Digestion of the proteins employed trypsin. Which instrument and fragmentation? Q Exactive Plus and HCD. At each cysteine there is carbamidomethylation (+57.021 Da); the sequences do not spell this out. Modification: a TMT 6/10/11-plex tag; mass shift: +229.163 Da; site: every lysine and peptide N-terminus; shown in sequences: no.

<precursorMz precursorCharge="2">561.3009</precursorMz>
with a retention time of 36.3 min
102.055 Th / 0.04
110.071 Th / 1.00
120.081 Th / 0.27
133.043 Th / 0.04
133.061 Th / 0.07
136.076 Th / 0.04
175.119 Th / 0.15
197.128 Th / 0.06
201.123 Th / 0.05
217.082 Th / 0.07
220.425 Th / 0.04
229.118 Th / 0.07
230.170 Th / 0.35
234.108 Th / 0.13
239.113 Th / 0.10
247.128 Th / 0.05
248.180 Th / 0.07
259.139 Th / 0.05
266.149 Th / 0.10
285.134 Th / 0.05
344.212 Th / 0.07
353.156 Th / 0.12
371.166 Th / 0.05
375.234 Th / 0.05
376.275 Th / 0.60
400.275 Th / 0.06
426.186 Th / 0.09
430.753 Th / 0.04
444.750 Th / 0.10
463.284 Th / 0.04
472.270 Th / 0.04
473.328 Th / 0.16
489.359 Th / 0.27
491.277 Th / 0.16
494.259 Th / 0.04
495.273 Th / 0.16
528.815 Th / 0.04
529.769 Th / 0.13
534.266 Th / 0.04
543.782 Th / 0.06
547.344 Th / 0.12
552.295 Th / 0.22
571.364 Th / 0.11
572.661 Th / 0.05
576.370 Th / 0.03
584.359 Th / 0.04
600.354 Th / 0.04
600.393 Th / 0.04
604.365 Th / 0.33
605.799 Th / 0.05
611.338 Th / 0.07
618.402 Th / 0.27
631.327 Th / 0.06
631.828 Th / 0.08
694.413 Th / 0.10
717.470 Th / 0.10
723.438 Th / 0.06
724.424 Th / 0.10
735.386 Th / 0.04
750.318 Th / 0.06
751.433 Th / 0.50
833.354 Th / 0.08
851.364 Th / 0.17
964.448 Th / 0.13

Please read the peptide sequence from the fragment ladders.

The precursor has m/z 561.3009 and charge 2+, which gives a neutral mass of 1120.587 Da.

y ladder, starting at 19.018 for water plus a proton, read from the C-terminus:
y1 133.061: +114.043 = N
y2 234.108: +101.047 = T
y3 371.166: +137.058 = H
Intact peptide (MH+) less the final y ion: 750.43 = an open gap

b ladder, starting at 1.007 for a proton, read from the N-terminus:
b1 344.212: +343.205 = N with the terminal +229.16
b2 491.277: +147.065 = F
b3 604.365: +113.088 = L/I
b4 751.433: +147.068 = F
Delta mass, final b ion to full peptide (MH+ minus water): 352.15 = an open gap

NFLFHTN, calculated mass 1120.587 Da, is the peptide that was matched. The mass differences alone cannot distinguish L from I.

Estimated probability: 98%
Assigned peaks: y1 at 133.061, y2 at 234.108, y3 at 371.166, b1 at 344.212, b2 at 491.277, b3 at 604.365, b4 at 751.433, b5^2+ at 444.750, b6^2+ at 495.273, y2-NH3 at 217.082, y3-H2O at 353.156, a2 at 463.284, a3 at 576.370, a4 at 723.438, precursor-H2O^2+ at 552.295, int. HT at 239.113, int. FH at 285.134, imm H at 110.071, imm F at 120.081, cleaved tag at 230.170